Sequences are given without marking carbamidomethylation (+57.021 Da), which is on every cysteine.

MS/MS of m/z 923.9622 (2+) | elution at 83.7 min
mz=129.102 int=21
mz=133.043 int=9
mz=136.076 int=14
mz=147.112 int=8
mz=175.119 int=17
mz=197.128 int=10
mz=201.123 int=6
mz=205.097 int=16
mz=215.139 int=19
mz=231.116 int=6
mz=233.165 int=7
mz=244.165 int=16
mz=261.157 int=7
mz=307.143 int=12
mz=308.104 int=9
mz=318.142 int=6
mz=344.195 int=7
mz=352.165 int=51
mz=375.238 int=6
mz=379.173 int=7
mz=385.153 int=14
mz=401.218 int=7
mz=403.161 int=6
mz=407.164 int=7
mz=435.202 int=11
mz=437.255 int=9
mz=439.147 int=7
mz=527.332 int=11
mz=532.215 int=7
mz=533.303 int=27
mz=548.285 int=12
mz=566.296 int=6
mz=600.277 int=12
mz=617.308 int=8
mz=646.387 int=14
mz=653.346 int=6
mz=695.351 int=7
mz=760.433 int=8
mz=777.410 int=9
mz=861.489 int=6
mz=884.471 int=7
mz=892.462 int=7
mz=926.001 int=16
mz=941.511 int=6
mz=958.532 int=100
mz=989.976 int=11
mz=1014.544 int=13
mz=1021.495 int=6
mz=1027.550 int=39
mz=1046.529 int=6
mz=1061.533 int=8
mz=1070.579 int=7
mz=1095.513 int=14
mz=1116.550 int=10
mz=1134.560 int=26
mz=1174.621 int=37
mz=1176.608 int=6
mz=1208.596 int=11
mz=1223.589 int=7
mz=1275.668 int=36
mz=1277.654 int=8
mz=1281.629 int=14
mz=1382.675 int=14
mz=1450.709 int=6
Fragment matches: y1 at 175.119, y3 at 375.238, y5 at 533.303, y6 at 646.387, y7 at 760.433, y8 at 861.489, y10 at 1134.560, y11 at 1281.629, y12 at 1382.675, b2 at 205.097, b3 at 352.165, b5 at 566.296, y10-H2O at 1116.550, b5-H2O at 548.285, b6-H2O at 695.351, imm(C(cam)) at 133.043
Candidate: FGFLTFCP[Oxidation]TNLGTTVR, probability 70% / none of these, probability 30%

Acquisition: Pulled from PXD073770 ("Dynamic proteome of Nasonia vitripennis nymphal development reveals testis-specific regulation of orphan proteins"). The analysed material came from Nasonia vitripennis. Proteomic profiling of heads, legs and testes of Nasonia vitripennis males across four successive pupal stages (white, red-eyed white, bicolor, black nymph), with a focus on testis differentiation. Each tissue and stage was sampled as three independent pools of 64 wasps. The proteins were cleaved with trypsin. Instrument: Q Exactive HF.